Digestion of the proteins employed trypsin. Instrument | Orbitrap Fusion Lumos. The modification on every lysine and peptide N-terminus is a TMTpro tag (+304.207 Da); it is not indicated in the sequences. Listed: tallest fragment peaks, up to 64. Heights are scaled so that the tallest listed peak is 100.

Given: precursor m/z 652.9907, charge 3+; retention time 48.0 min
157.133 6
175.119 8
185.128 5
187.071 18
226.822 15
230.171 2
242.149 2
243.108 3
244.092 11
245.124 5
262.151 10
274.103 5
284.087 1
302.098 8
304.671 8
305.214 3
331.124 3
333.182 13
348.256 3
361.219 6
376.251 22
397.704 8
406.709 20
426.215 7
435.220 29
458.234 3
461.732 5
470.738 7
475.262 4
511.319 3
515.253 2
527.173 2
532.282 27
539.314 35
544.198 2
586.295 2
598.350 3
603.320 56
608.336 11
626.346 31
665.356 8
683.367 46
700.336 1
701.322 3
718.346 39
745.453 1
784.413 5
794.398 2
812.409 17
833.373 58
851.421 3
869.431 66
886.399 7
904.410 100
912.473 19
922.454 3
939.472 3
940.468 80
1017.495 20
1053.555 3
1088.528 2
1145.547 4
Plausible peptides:
1. AYSGEGAIADDAGNVSR, confident
Elemental formula: C75[13C]7H130N22[15N]2O31
Monoisotopic mass: 1955.9509 Da
Error: -0.3 ppm
Order not shown by the fragments: none
Ion assignments:
y1: 175.119
y2: 262.151
y3: 361.219
y4: 475.262
y5: 532.282
y6: 603.320
y7: 718.346
y8: 833.373
y9: 904.410
y10: 1017.495
y11: 1088.528
y12: 1145.547
b1: 376.251
b2: 539.314
b3: 626.346
b4: 683.367
b5: 812.409
b6: 869.431
b7: 940.468
b8: 1053.555
y2-NH3: 245.124
y4-NH3: 458.234
y5-NH3: 515.253
y6-NH3: 586.295
y7-H2O: 700.336
y7-NH3: 701.322
y9-H2O: 886.399
b3-H2O: 608.336
b4-H2O: 665.356
b5-H2O: 794.398
b6-H2O: 851.421
b7-H2O: 922.454
a1: 348.256
a2: 511.319
a3: 598.350
a5: 784.413
a7: 912.473
internal AI-CO: 157.133
internal AI: 185.128
internal GE: 187.071
internal GAI: 242.149
internal AGN: 243.108
internal GEG: 244.092
internal SGE: 274.103
internal ADD: 302.098
internal SGEG: 331.124
cleaved tag: 305.214